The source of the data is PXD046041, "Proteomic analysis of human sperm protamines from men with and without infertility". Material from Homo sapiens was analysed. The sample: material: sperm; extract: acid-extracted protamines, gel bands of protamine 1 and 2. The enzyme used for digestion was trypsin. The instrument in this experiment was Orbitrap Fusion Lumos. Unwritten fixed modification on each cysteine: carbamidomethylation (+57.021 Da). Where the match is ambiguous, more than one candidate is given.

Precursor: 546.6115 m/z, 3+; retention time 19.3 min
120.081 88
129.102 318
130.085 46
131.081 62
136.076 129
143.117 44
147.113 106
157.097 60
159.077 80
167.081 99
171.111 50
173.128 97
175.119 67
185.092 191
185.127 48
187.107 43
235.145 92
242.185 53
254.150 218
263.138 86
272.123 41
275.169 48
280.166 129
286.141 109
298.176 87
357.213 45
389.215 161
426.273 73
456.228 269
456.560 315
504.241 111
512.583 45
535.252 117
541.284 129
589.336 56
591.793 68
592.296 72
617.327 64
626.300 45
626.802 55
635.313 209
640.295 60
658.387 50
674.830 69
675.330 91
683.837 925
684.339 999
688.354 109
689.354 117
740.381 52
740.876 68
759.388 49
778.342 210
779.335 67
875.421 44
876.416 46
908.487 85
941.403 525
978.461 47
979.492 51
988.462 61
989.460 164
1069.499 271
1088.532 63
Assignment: unassigned